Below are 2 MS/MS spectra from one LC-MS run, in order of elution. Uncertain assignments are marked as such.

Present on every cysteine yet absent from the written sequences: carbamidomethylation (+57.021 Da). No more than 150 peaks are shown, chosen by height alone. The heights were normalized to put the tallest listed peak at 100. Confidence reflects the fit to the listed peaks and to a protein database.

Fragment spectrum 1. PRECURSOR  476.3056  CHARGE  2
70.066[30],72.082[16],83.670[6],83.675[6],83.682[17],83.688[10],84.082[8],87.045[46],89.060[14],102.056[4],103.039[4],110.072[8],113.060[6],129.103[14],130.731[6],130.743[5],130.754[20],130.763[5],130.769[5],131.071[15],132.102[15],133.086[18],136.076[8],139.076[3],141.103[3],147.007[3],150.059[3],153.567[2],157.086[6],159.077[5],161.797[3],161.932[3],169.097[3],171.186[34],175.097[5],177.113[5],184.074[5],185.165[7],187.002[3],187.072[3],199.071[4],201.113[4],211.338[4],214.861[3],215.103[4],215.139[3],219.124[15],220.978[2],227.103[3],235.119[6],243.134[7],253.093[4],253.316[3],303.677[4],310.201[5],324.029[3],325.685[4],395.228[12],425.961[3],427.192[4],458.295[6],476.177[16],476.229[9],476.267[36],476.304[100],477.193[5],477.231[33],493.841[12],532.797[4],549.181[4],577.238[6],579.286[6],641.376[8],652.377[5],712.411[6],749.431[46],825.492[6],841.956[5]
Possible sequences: no reliable match

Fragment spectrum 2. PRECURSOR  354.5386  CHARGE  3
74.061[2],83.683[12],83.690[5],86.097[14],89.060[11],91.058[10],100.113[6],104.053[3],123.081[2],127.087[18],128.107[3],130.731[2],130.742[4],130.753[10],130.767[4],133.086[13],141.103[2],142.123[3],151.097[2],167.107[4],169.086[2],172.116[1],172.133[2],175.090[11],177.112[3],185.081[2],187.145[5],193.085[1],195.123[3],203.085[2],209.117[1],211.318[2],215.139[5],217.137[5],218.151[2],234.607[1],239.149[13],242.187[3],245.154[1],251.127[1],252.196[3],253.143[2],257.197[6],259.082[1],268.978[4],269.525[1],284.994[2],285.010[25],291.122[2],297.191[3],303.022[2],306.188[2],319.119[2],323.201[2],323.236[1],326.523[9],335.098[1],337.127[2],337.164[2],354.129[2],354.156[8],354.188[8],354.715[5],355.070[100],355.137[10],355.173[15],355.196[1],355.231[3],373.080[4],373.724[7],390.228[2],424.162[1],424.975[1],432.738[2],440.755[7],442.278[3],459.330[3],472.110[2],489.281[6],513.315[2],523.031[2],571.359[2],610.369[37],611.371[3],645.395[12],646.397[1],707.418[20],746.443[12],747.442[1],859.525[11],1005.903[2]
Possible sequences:
1) AMLTGELKKA [90%]
Peaks accounted for: y2 +KA 218.15, y4 +LK 459.33, y6 +GE 645.40, y6^2 323.20, y7 +T 746.44, y7^2 373.72, y8 +L 859.53, b2 +AM 203.09, a2 175.09, imm T 74.06, imm L/I 86.10, imm M 104.05, y6+i 646.40, y7+i 747.44

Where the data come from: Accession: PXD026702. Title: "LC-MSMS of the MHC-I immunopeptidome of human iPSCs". The sample was sourced from Homo sapiens. The study profiles MHC class I-presented peptides of human induced pluripotent stem cells to find pluripotency-associated peptides that could serve as shared tumor-specific antigens. Three iPSC lines were analysed either untreated or after interferon gamma treatment to raise MHC-I levels, each in two technical injections. Recorded for this sample: strain: hiPSC22; material: cells; treatment: interferon gamma; dose: 40 ng/mL; time: 72 hours; extract: MHC class I immunoprecipitation (W6/32). Data were acquired on peptides that had not been treated with a protease. Instrument of acquisition: Q Exactive HF.